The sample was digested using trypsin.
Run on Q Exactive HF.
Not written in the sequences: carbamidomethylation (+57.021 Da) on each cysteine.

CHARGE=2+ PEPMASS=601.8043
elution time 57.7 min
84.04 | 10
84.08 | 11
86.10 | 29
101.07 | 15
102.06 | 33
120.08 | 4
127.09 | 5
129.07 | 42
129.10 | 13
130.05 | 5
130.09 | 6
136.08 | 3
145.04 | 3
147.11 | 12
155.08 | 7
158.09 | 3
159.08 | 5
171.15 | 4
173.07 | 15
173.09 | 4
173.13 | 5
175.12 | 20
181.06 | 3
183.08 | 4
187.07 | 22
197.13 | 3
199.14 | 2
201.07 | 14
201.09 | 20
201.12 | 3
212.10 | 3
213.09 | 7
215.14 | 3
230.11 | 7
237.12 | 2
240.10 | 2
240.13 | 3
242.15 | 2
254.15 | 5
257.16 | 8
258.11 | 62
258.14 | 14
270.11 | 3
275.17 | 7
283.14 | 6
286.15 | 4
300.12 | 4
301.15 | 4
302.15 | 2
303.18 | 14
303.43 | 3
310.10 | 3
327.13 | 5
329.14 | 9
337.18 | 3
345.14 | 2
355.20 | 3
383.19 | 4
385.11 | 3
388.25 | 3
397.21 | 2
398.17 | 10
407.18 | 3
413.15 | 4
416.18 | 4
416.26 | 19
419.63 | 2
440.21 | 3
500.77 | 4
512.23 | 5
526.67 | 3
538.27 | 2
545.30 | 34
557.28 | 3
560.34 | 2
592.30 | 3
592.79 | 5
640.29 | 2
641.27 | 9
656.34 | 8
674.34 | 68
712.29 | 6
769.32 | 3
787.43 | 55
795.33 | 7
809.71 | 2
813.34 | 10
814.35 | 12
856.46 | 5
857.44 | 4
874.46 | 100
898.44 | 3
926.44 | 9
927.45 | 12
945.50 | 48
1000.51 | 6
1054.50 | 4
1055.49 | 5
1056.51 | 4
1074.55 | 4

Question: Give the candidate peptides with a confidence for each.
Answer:
1. AGEASLEELQR, probability 99%

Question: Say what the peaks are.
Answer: imm. E-H2O (84.04) | imm. L/I (86.10) | a2 (101.07) | imm. E (102.06) | b2 (129.07) | y1-NH3 (158.09) | internal-AS (159.08) | internal-EA-CO (173.09) | internal-SL-CO (173.13) | y1 (175.12) | internal-EA-H2O (183.08) | internal-GE (187.07) | internal-EA (201.09) | internal-SL (201.12) | a3 (230.11) | b3-H2O (240.10) | internal-LQ (242.15) | b3 (258.11) | y2-NH3 (286.15) | a4 (301.15) | y2 (303.18) | b4 (329.14) | internal-GEAS (345.14) | b5-H2O (398.17) | b5 (416.18) | y3 (416.26) | y4 (545.30) | y10-H2O++ (557.28) | b7-H2O (640.29) | y5-H2O (656.34) | y5 (674.34) | y6 (787.43) | y7-H2O (856.46) | y7 (874.46) | y8 (945.50) | y9 (1074.55)